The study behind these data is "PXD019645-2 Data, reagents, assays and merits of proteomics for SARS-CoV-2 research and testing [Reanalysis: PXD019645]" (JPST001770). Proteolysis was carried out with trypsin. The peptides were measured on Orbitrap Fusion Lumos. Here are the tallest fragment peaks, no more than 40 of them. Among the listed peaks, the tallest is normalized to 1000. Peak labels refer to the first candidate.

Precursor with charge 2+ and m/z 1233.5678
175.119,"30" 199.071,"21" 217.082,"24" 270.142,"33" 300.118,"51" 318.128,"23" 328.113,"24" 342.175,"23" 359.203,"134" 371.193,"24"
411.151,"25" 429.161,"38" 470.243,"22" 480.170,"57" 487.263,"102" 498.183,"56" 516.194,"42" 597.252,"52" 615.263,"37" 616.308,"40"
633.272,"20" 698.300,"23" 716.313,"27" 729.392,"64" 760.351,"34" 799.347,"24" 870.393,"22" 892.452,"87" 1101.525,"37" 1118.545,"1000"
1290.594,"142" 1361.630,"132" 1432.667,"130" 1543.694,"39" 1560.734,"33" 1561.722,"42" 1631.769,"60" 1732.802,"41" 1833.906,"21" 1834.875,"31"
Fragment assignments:
m/z 1118.545: y9
m/z 1290.594: y11
m/z 359.203: y3
m/z 1361.630: y12
m/z 1432.667: y13
m/z 487.263: y4
m/z 892.452: y7
m/z 729.392: y6
m/z 1631.769: y15
m/z 516.194: b5-H2O
m/z 1732.802: y16
m/z 616.308: y5
m/z 1543.694: y14-NH3
m/z 429.161: b4-H2O
m/z 1101.525: y9-NH3
m/z 615.263: b6-H2O
m/z 760.351: int. PEYLEQ
m/z 1560.734: y14
m/z 175.119: y1
m/z 716.313: b7-H2O
m/z 371.193: int. LEQ
m/z 328.113: b3-H2O
m/z 217.082: b2
m/z 318.128: a3
m/z 342.175: y3-NH3
m/z 199.071: b2-H2O
m/z 633.272: b6
Best candidate: ESETSVTTAQAAGDPEYLEQPSR
Estimated confidence: very high
Runners-up: none in contention
Molecular formula: C102H160N28O43 | Calculated mass: 2465.1194 Da | Bonds covered: 15 of 22